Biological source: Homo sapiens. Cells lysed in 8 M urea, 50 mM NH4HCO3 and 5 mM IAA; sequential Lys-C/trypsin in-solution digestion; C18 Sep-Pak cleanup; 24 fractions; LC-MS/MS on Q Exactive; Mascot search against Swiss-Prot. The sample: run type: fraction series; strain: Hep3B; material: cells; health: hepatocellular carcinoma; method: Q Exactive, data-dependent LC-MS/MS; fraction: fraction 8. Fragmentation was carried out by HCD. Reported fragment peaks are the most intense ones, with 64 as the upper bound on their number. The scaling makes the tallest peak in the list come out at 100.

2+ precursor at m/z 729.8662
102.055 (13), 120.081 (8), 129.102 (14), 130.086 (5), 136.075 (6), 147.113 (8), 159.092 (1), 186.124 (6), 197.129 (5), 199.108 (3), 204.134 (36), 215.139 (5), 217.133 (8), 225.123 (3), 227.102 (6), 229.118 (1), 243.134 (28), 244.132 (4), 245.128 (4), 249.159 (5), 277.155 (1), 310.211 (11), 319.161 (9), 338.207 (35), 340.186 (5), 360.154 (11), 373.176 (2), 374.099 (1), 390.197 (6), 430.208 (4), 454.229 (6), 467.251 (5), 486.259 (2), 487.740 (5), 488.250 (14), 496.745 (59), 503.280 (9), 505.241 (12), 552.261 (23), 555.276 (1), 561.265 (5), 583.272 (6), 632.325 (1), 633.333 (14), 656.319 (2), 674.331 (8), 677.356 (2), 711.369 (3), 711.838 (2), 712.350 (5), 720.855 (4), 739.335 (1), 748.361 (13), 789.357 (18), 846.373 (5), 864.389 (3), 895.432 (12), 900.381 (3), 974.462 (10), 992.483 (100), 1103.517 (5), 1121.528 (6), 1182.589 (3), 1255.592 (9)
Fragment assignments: Imm-E (102.055) | Imm-F (120.081) | y1-18 (129.102) | y1-17 (130.086) | y1 (147.113) | Imm-W (159.092) | y2-18 (186.124) | a2 (197.129) | int EP-28 (199.108) | y2 (204.134) | int LE-28 (215.139) | int PF-28 (217.133) | b2 (225.123) | int EP (227.102) | int LE (243.134) | int PF (245.128) | a3 (310.211) | y3 (319.161) | b3 (338.207) | int LEP (340.186) | int PFD (360.154) | int DKW (430.208) | b4 (467.251) | y8-18^2 (487.740) | int PFDK (488.250) | y8^2 (496.745) | y4 (505.241) | y9-18^2 (552.261) | y9^2 (561.265) | y5 (633.333) | int PFDKW (674.331) | b6 (711.369) | precursor-18^2 (720.855) | y6 (748.361) | int PFDKWD (789.357) | y7 (895.432) | y8-18 (974.462) | y8 (992.483) | y9-18 (1103.517) | y9 (1121.528) | b10 (1255.592)
Putative IDs:
1. (pyro)-QLLEPFDKWDGK 99%
Modified residues: cyclisation to pyroglutamate on the N-terminus
Matched intensity: 88%
Source protein: Aconitate hydratase, mitochondrial (ACO2, Q99798)
Residues: 566-577
Species: Homo sapiens
Precursor neutral mass: 1457.718 Da
Order taken from the database: Q1-L2